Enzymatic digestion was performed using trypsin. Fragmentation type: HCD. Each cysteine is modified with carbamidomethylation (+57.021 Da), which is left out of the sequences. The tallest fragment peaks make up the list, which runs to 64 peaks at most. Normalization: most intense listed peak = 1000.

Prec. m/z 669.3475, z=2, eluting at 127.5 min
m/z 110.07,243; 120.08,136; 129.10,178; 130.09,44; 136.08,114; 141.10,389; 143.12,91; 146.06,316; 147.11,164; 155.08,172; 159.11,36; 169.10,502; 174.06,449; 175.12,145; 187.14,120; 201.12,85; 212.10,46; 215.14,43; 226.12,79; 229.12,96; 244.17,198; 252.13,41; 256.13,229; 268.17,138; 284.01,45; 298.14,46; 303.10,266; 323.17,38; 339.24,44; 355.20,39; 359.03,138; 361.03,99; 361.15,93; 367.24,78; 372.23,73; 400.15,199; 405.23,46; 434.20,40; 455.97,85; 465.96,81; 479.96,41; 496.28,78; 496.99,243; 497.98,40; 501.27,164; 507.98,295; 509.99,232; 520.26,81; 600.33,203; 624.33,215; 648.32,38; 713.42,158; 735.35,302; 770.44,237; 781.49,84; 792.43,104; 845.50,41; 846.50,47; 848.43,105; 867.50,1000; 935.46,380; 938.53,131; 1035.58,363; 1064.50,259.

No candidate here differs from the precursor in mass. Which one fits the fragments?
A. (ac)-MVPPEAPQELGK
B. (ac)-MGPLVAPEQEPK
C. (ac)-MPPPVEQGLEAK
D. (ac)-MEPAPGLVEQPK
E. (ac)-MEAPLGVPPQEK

D: (ac)-MEPAPGLVEQPK.

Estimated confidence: good
Peak annotations: y1-H2O+ = 129.10, y1-NH3+ = 130.09, a1+ = 146.06, y1+ = 147.11, b1+ = 174.06, int(APG) = 226.12, y2+ = 244.17, int(PGL) = 268.17, int(EPA) = 298.14, b2+ = 303.10, int(PAPG) = 323.17, y3-NH3+ = 355.20, int(PGLV) = 367.24, y3+ = 372.23, b3+ = 400.15, int(PGLVE) = 496.28, y4+ = 501.27, y5+ = 600.33, int(PGLVEQ) = 624.33, y6+ = 713.42, y7+ = 770.44, y8+ = 867.50, y9+ = 938.53, y10+ = 1035.58
Likely also present: SSVESLSQDVMR [z=2] - y1+ = 175.12, y3+ = 405.23, y4+ = 520.26, y5+ = 648.32, y6+ = 735.35, y7+ = 848.43, y8+ = 935.46, y9+ = 1064.50